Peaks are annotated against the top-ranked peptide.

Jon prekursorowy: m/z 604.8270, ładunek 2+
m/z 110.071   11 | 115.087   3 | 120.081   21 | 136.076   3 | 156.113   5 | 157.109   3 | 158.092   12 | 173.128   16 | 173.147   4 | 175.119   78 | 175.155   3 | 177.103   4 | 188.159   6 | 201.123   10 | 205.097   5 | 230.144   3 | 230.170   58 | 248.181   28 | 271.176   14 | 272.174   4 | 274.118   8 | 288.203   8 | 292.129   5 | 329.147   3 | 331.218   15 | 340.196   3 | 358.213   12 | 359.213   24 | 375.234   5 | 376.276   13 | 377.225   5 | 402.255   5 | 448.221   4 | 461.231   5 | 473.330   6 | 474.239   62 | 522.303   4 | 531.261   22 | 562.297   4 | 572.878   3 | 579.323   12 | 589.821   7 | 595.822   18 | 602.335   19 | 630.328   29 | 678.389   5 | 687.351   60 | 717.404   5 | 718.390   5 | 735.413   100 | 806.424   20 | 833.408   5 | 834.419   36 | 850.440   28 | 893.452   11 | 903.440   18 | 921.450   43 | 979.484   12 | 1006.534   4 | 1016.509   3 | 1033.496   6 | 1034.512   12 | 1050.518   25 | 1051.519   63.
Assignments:
* 175.12 = y1
* 288.20 = y2
* 375.23 = y3
* 522.30 = y4
* 579.32 = y5
* 678.39 = y6
* 735.41 = y7
* 850.44 = y8
* 359.21 = b1
* 474.24 = b2
* 531.26 = b3
* 630.33 = b4
* 687.35 = b5
* 834.42 = b6
* 921.45 = b7
* 157.11 = y1-H2O
* 158.09 = y1-NH3
* 271.18 = y2-NH3
* 562.30 = y5-NH3
* 717.40 = y7-H2O
* 718.39 = y7-NH3
* 833.41 = y8-NH3
* 903.44 = b7-H2O
* 331.22 = a1
* 602.34 = a4
* 806.42 = a6
* 893.45 = a7
* 595.82 = prec-H2O(2+)
* 173.13 = SI-CO internal
* 177.10 = GF-CO internal
* 201.12 = SI internal
* 205.10 = GF internal
* 274.12 = GFS-H2O internal
* 292.13 = GFS internal
* 329.15 = DGVG internal
* 120.08 = immonium F
* 230.17 = whole tag
Best hit: (tmt)-EDGVGFSIR
Certainty: 99%
Elemental formula: C50[13C]4H86N13[15N]O17; Theoretical neutral mass: 1207.6400 Da; Precursor error: -0.5 ppm; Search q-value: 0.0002; Observed mass: 1207.639 Da; Order not shown by the fragments: none

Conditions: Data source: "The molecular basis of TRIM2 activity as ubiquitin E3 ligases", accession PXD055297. Species in the dataset: Homo sapiens and Mus musculus. Recorded for this sample: method: TMT isobaric labelling, high pH reversed-phase fractionation, nanoLC-MS/MS DDA; fraction: fraction 7. The digesting enzyme was trypsin. Fragmentation was done with HCD.